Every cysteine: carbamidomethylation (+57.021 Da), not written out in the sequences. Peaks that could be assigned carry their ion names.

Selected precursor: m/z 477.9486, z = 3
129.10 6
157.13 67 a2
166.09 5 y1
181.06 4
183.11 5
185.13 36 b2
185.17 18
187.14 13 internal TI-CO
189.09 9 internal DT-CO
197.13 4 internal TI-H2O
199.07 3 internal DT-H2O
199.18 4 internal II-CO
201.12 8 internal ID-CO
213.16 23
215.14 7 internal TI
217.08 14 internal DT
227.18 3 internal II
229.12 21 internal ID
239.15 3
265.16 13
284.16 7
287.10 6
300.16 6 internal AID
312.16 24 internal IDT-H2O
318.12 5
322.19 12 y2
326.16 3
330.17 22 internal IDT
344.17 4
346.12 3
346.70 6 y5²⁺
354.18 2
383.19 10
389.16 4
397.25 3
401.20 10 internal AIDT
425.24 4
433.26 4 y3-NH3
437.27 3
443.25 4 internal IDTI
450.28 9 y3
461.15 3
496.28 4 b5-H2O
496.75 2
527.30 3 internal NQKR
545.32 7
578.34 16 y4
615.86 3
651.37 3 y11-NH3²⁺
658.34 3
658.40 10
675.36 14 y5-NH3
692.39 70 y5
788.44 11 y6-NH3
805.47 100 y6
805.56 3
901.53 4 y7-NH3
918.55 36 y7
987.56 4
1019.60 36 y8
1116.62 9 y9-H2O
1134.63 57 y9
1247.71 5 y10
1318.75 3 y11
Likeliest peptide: IAIDTIINQKRF [99%]
Modifications: none | Molecular formula: C65H110N18O18 | Matched intensity: 80% | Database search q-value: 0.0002 | Protein match: ATP synthase subunit alpha, mitochondrial (atp-1, Q9XXK1) | Residues: 206-217 | Taxon: Caenorhabditis elegans | Measured neutral mass: 1430.824 Da

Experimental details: The sample was prepared from Caenorhabditis elegans. Meiotic nuclei isolated from young adults; anti-HA immunoprecipitation of SYP-4::HA, SDS-PAGE, in-gel trypsin or chymotrypsin digestion; nanoLC C18 (HSS T3) coupled to Orbitrap Fusion Lumos, positive mode, data-dependent MS/MS; Mascot search with phospho (STY). The proteins underwent chymotrypsin digestion.